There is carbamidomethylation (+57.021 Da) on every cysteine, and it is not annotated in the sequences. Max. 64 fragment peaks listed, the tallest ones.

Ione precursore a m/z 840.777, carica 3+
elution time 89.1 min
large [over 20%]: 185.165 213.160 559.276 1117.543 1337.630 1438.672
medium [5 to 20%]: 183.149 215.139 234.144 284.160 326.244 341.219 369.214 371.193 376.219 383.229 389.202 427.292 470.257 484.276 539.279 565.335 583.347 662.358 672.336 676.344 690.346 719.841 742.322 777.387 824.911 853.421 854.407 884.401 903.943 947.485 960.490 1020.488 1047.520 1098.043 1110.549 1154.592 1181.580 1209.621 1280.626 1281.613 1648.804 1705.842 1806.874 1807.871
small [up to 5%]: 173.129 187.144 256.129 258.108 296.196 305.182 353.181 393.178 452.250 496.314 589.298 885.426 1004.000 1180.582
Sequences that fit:
1. IVLTSSITGPITGYPGWTHYAASK (99%)
Calculated mass: 2519.3060 Da; Share of listed intensity explained: 72%; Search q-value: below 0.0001; Residues the ladder does not order: I1-V2, P10-I11, G13-Y14, G16-W17, S23-K24
Explained peaks: 185.165 is a2+, 187.144 is internal-LT-CO, 213.160 is b2+, 215.139 is internal-LT, 234.144 is y2+, 256.129 is internal-TGP, 305.182 is y3+, 326.244 is b3+, 369.214 is internal-ITGP, 376.219 is y4+, 389.202 is y7++, 393.178 is internal-YAAS, 427.292 is b4+, 496.314 is b5-H2O+, 539.279 is y5+, 559.276 is y10++, 583.347 is b6-H2O+, 676.344 is y6+, 719.841 is y13++, 777.387 is y7+, 824.911 is y15++, 853.421 is y16++, 903.943 is y17++, 960.490 is y18++, 1004.000 is y19++, 1020.488 is y9+, 1047.520 is y20++, 1098.043 is y21++, 1117.543 is y10+, 1154.592 is y22++, 1337.630 is y12+, 1438.672 is y13+, 1648.804 is y15+, 1705.842 is y16+, 1806.874 is y17+, 1807.871 is y17+ iso1

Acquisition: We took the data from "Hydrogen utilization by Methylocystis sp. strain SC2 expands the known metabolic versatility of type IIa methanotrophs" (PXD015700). Sample from Methylocystis hydrogenophila. Conditions of this sample: strain: SC2; material: cells. Digestion of the proteins employed trypsin. The instrument was Q Exactive.